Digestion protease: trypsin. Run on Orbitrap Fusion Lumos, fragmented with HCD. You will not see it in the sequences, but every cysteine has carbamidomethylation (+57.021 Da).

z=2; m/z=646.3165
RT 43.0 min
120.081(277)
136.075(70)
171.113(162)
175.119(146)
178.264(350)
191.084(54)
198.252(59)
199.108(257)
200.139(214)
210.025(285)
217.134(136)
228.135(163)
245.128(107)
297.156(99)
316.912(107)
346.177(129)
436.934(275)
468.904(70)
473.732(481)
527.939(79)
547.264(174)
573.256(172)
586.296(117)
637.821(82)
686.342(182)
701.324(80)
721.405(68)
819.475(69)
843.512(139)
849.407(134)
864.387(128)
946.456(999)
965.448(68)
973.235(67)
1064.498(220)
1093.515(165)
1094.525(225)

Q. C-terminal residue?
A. Arginine (R).

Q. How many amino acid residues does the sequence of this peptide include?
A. It has 10 residues.

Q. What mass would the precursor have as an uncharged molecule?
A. Using (m/z − 1.00728) × 2, the mass is 1290.618 Da.

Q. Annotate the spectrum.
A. y1 (175.119); y4 (573.256); y5 (686.342); y6 (849.407); y7 (946.456); y7(2+) (473.732); y8 (1093.515); y8(2+) (547.264); b2 (199.108); b3 (346.177); a2 (171.113); int. PF-CO (217.134); int. PF (245.128); F immonium (120.081); Y immonium (136.075); y8 iso1 (1094.525)

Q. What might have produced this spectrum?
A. TPFPYITCHR
ID confidence: 0.99

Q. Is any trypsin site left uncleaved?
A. Count: 0.

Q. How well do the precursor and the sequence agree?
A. +0.4 ppm, based on a calculated m/z of 646.3162.